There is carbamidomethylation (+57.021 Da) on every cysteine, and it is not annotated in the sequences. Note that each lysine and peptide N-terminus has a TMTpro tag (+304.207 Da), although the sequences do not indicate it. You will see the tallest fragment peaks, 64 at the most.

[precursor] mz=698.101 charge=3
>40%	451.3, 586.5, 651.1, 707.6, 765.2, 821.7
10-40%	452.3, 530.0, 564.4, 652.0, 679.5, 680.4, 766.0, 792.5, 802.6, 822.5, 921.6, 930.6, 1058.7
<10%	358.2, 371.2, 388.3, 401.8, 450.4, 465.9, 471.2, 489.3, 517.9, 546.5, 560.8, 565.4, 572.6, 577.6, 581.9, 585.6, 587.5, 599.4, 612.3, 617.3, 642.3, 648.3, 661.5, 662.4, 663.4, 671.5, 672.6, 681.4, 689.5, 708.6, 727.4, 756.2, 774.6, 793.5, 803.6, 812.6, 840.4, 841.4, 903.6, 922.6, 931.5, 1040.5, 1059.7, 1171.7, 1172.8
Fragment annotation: y1 +K (451.3); y2 +L (564.4); y3 +D (679.5); y4 +L (792.5); y5 +E (921.6); y6^2 +I (517.9); y7^2 +Q (581.9); b2 +AI (489.3); b4 +SI (689.5); b5 +L (802.6); b6 +Q (930.6); b6^2 (465.9); b7 +Q (1058.7); b7^2 (530.0); b8 +I (1171.7); b8^2 (586.5); b9^2 +E (651.1); b10^2 +L (707.6); b11^2 +D (765.2); b12^2 +L (821.7); y2-H2O (546.5); y5-H2O (903.6); b4-H2O (671.5); y1 13C (452.3); y2 13C (565.4); y3 13C (680.4); b5 13C (803.6); y5 13C (922.6); b6 13C (931.5); b7 13C (1059.7); b8 13C (1172.8)
Match: AISILQQIELDLK - secure
PTMs: only the fixed ones
Formula: C83[13C]14H168N18[15N]4O27
Theoretical neutral mass: 2091.2800 Da
Explained intensity: 82%
Bonds covered: 10 of 12
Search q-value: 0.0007
Organism: Homo sapiens
Precursor neutral mass: 2091.281 Da
Residues whose order the peaks leave open: A1-I2, S3-I4

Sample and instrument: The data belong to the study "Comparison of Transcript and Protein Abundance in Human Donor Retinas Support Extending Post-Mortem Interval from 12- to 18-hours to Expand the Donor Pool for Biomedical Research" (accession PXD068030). Organism: Homo sapiens. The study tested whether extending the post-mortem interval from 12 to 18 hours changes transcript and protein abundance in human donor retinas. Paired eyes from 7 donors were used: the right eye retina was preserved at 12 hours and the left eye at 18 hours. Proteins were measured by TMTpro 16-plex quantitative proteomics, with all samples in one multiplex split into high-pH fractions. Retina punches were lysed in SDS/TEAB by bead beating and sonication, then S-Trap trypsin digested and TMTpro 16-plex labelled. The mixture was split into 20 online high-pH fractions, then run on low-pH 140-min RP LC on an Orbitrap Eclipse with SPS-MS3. Proteolysis: trypsin. Tandem mass spectra were obtained on Orbitrap Eclipse by means of CID fragmentation. MS2 resolution: low (0.5 m/z tolerance).